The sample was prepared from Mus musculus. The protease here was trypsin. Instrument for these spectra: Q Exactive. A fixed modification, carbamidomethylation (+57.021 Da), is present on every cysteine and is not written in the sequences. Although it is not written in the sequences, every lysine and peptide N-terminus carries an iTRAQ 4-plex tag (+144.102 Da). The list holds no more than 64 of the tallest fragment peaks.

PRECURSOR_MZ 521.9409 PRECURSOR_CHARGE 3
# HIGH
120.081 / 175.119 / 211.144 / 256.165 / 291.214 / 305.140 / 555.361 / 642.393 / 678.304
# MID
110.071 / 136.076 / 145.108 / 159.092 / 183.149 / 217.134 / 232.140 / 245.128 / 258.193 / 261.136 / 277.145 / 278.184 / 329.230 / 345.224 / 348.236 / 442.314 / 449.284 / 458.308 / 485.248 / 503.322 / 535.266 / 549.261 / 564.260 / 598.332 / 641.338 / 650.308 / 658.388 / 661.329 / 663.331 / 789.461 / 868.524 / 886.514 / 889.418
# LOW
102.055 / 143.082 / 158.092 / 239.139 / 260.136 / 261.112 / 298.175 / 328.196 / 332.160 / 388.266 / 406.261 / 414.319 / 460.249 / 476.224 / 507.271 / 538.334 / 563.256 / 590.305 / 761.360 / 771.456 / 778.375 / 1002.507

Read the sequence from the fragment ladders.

The uncharged mass of the precursor at m/z 521.9409 (3+) is 1562.801 Da.

y-ion series, C-terminus onward, starting at 19.018 (water plus a proton):
y1 175.119: +156.101 = R
y2 232.140: +57.021 = G
y3 345.224: +113.084 = L/I
y4 458.308: +113.084 = L/I
y5 555.361: +97.053 = P
y6 642.393: +87.032 = S
y7 789.461: +147.068 = F
y8 886.514: +97.053 = P
Beyond the last y ion, up to the whole peptide (MH+): 677.29 = unidentified residues

Start at 1.007 (a proton) and follow the b series from the N-terminus:
b1 305.140: +304.133 = C(+57.02) with the terminal +144.10
b3 549.261: +244.121 = a gap (could be F + P, or L/I + M, in either order)
b4 678.304: +129.043 = E

Reading, N- to C-terminus: C(244.121 Da)EPFSPLLGR (unresolved stretches are given as masses). L = Leu or Ile.

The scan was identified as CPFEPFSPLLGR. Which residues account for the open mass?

244.121: PF, 244.121 by calculation
The peptide's calculated mass is 1562.804 Da.

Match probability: 0.99
Labelled peaks:
175.12	y1
232.14	y2
345.22	y3
458.31	y4
555.36	y5
278.18	y5^2
642.39	y6
789.46	y7
886.51	y8
305.14	b1
549.26	b3
678.30	b4
158.09	y1-NH3
328.20	y3-NH3
538.33	y5-NH3
771.46	y7-H2O
277.15	a1
650.31	a4
183.15	internal PL-CO
211.14	internal PL
217.13	internal PF-CO
245.13	internal PF
298.18	internal SPL
332.16	internal PFS
102.06	E immonium
120.08	F immonium
145.11	intact tag